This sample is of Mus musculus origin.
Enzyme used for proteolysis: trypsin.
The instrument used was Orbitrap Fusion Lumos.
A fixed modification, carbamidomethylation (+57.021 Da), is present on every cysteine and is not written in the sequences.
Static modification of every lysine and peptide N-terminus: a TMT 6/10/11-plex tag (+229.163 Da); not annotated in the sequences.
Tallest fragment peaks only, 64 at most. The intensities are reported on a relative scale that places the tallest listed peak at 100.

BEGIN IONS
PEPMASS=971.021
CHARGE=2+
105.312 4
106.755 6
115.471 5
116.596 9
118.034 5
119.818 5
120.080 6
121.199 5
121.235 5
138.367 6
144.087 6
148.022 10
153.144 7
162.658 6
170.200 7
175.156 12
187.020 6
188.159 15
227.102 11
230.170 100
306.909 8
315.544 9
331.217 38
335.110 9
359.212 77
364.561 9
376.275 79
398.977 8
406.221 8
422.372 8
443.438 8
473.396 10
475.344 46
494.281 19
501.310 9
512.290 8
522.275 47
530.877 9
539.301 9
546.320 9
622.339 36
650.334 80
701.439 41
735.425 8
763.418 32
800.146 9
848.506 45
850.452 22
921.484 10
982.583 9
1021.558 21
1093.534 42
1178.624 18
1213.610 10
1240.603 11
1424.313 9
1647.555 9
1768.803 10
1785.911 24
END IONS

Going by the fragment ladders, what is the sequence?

The precursor ion (m/z 971.021, charge 2+) has a neutral mass of 1940.027 Da.

Here is the y series, read from the C-terminus and starting from water plus a proton (19.018):
y1 376.275: +357.257 = K(+229.16)
y2 475.344: +99.069 = V
y4 701.439: +226.095 = a gap that fits E + P (order open)
y5 848.506: +147.067 = F
y? 1178.624: +330.118 = a stretch that the mass alone does not identify
What is left from the last y ion to MH+: 762.41 = a stretch that the mass alone does not identify

b ions, from the N-terminus, starting at a proton (1.007):
b1 359.212: +358.205 = E with the terminal +229.16
b2 522.275: +163.063 = Y
b3 650.334: +128.059 = Q
b4 763.418: +113.084 = L/I
b5 850.452: +87.034 = S
b6 921.484: +71.032 = A
b8 1093.534: +172.050 = a gap that fits D + G (order open)
b9 1240.603: +147.069 = F

These steps get as far as EYQLSA[172.050 Da]F[226.095 Da]VK, leaving the gaps open. Read L as L or I.

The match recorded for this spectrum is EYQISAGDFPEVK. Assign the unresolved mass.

GD weighs 172.048, for the gap of 172.050.
PE weighs 226.095, for the gap of 226.095.
The peptide's calculated mass is 1940.030 Da.

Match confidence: 99%
Assignments:
* 120.080 = imm. F
* 227.102 = internal-PE
* 230.170 = intact tag
* 331.217 = a1
* 359.212 = b1
* 376.275 = y1
* 475.344 = y2
* 494.281 = a2
* 522.275 = b2
* 622.339 = a3
* 650.334 = b3
* 701.439 = y4
* 735.425 = a4
* 763.418 = b4
* 848.506 = y5
* 850.452 = b5
* 921.484 = b6
* 1093.534 = b8
* 1178.624 = y9
* 1240.603 = b9